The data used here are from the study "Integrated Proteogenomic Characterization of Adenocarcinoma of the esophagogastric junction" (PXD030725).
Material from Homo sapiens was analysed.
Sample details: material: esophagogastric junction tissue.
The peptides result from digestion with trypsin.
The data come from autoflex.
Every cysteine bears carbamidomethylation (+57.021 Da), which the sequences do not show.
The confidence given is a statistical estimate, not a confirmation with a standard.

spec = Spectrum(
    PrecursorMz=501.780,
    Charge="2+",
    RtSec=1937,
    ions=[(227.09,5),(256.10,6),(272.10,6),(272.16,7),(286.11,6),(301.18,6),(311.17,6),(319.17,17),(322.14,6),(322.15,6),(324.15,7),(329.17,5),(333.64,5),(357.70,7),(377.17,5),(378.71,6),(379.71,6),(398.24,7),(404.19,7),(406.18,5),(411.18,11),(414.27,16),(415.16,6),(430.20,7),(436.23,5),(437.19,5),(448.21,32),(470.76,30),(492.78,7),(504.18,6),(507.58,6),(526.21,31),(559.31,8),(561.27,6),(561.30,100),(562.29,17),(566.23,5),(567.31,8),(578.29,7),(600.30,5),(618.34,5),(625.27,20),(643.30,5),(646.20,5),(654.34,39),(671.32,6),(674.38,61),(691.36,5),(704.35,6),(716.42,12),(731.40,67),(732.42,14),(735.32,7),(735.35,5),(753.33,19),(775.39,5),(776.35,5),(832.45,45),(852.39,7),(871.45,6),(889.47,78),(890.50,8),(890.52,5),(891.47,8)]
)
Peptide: LGTGLLESGR (secure, 99%)
PTMs: none | Elemental formula: C42H75N13O15 | Theoretical neutral mass: 1001.5506 Da | Backbone bonds with an ion: 7 of 9 | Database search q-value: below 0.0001 | Protein match: Arf-GAP with coiled-coil, ANK repeat and PH domain-containing protein 1 (ACAP1, Q15027) | Residues: 41-50
Assigned peaks:
272.16  b3+
311.17  b4-H2O+
319.17  y3+
357.70  y7-NH3++
430.20  y4-H2O+
436.23  y9-H2O++
448.21  y4+
492.78  precursor-H2O++
561.30  y5+
674.38  y6+
731.40  y7+
832.45  y8+
871.45  y9-H2O+
889.47  y9+